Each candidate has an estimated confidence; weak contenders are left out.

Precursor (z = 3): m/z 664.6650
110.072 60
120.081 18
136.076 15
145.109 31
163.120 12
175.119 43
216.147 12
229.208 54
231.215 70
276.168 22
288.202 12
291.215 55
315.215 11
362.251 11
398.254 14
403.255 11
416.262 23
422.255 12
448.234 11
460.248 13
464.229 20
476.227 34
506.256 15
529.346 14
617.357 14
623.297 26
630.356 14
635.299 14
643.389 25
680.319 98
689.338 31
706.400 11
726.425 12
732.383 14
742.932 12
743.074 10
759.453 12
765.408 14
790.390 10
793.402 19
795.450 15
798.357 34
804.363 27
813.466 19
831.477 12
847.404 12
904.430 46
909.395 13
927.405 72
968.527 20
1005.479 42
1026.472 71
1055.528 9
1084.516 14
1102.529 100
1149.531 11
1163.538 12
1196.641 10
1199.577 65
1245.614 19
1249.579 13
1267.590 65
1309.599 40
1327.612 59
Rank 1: [iTRAQ4plex]-AMEFGLPPTGGC[Carbamidomethyl]GIGIDR (99%)
Mods: an iTRAQ 4-plex tag on the N-terminus and carbamidomethylation on C12 | Elemental formula: C83[13C]3H138N23[15N]O26S2 | Error: +0.3 ppm | Share of listed intensity explained: 36% | Bond coverage: 13 of 17 | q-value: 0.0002 | Protein: Lysine--tRNA ligase (lysS, Q5F6U2) | Location: 463-480
What each peak is:
120.08 imm(F)
145.11 intact tag
175.12 y1
216.15 b1
448.23 a3
460.25 y4
476.23 b3
623.30 b4
630.36 y6
680.32 b5
765.41 a6
790.39 y7
793.40 b6
847.40 y8
904.43 y9
1005.48 y10
1084.52 y11-H2O
1102.53 y11
1199.58 y12
Probably mixed in: [iTRAQ4plex]-GITINTSHVEYETETR (3+), giving y2 276.17, b2 315.22, b3 416.26, y4 506.26, b4 529.35, y5 635.30, b5 643.39, y6 798.36, y7 927.41, b8 968.53, y8 1026.47, y9 1163.54, b10 1196.64

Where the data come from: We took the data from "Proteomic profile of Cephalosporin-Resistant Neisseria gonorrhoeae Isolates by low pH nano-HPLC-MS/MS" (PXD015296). The sample comes from Neisseria gonorrhoeae. The study compares the whole-cell proteomes of three extended-spectrum cephalosporin-resistant Neisseria gonorrhoeae clinical isolates with the susceptible reference strain ATCC 49226 to explore resistance mechanisms. All four strains were labelled with iTRAQ 4plex, mixed, and fractionated by high-pH reversed-phase chromatography before low-pH nano-LC-MS/MS. The sample: material: cells; medium: GC agar; time: 20 h growth; extract: whole-cell lysate, tryptic peptides; itraq channels: reference strain ATCC 49226 (114) and three cephalosporin-resistant clinical isolates (115, 116, 117). Peptides were generated by digestion with trypsin. Source instrument: Q Exactive.